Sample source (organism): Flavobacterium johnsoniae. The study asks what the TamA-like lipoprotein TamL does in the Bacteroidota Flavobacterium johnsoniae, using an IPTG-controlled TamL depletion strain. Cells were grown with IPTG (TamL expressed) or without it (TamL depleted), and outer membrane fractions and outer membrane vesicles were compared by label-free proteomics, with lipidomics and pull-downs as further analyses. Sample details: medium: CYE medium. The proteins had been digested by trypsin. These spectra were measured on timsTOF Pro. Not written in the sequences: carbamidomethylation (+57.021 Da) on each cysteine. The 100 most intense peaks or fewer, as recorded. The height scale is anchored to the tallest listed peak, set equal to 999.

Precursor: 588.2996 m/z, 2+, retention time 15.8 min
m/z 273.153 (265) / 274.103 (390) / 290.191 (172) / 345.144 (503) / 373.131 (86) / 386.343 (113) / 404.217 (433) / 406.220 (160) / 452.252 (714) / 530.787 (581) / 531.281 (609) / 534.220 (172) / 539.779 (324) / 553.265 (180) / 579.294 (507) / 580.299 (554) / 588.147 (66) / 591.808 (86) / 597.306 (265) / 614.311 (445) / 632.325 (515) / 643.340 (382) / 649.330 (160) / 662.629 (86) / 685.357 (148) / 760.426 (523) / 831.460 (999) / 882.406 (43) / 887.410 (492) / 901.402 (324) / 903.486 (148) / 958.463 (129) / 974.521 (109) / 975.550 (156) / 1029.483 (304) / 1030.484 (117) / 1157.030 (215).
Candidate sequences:
1) DSAAAKVEDAAK (confidence 0.99)
Formula: C48H82N14O20 | Precursor mass error: +1.4 ppm | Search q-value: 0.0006 | Species: Flavobacterium johnsoniae | Neutral mass: 1174.585 Da
Peak annotations: y8 = 831.460, y11(2+) = 530.787, y7 = 760.426, y6 = 632.325, precursor-18(2+) = 579.294, b4 = 345.144, b9 = 887.410, y6-18 = 614.311, y4 = 404.217, b3 = 274.103, b7 = 643.340, b11 = 1029.483, b10 = 958.463, b11 isotope = 1030.484